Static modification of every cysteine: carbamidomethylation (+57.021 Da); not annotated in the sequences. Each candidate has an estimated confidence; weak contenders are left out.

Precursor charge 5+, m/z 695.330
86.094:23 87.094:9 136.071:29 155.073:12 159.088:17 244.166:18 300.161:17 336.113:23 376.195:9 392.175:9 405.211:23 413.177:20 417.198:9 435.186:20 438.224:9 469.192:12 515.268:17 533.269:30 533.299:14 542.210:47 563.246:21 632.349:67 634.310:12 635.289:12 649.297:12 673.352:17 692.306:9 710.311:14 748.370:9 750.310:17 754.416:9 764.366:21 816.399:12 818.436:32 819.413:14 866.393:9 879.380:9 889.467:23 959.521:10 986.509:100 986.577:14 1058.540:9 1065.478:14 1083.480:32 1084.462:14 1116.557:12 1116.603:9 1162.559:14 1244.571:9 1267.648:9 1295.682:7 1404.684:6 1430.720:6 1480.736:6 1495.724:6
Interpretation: DGYVQVEEYIADLYSAEPGEEEPAWVQTER
Confidence in the match: fairly confident
Monoisotopic mass: 3471.5630 Da
Share of listed intensity explained: 54%
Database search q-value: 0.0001
Neutral mass: 3471.614 Da
Peak annotations: 986.51 = y8 | 632.35 = y5 | 542.21 = internal PGEEE | 818.44 = y6 | 1083.48 = b9 | 533.27 = y4 | 86.09 = immonium L/I | 405.21 = y3 | 336.11 = b3 | 889.47 = y7 | 563.25 = b5 | 764.37 = y13++ | 435.19 = b4 | 300.16 = internal IAD | 515.27 = y4-H2O | 1065.48 = b9-H2O | 1244.57 = y10 | 1495.72 = b13

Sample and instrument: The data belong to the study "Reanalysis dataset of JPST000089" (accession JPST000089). The sample originates from Homo sapiens. Fibroblast protein digest analysed without prefractionation on a 2 m monolithic silica C18 capillary column, TripleTOF 5600; searched with ProteinPilot, X!Tandem and Comet against UniProt/Swiss-Prot human, 1% FDR by target-decoy. Sample conditions: strain: TIG-120; material: dermal fibroblast cells. Peptides were generated by digestion with trypsin. Instrument: TripleTOF 5600.